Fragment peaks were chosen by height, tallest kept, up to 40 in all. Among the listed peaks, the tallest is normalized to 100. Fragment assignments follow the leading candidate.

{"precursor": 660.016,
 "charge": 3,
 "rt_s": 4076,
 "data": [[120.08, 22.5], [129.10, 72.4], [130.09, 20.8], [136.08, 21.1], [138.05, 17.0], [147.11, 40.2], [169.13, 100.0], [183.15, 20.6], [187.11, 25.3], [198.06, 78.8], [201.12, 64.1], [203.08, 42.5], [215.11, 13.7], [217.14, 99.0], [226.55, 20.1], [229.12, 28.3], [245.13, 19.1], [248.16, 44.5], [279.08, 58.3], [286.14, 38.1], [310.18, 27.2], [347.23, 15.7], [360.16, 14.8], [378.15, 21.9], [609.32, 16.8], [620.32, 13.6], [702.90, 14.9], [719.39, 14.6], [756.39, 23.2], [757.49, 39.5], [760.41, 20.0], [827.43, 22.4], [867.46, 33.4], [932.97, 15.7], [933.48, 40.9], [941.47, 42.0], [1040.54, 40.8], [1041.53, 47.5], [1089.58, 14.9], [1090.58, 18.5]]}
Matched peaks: y1 +K = 147.11, y2 +T = 248.16, y3 +V = 347.23, y13^2 = 702.90, y14^2 +D = 760.41, y16^2 +DV = 867.46, y17^2 +M = 932.97, b2 +IM = 245.13, b3 +D = 360.16, y1-H2O = 129.10, y1-NH3 = 130.09, a2 = 217.14, F immonium = 120.08
Best hit: IMDVDSNGNFKPSLLVTK
Est. probability: 99%
Also possible: none in contention
PTMs: none
Elemental formula: C87H144N22O28S
Monoisotopic mass: 1977.0241 Da
Share of listed intensity explained: 32%
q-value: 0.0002
Organism: Fervidobacterium pennivorans
Residues the ladder does not order: S6-L15
Likely also present: M[Oxidation]MVNAFAEVYK (2+), giving b2 = 279.08, y2 = 310.18, b3 = 378.15, y5 = 609.32, y6 = 756.39, y7 = 827.43, y8 = 941.47, y9 = 1040.54

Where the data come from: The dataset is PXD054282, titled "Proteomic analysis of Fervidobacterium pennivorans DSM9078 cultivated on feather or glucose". Sample: Fervidobacterium pennivorans DSM 9078. Sample details: strain: DSM 9078; genome: CP003260. Proteins were cut into peptides with trypsin. Instrument | Orbitrap Exploris 480.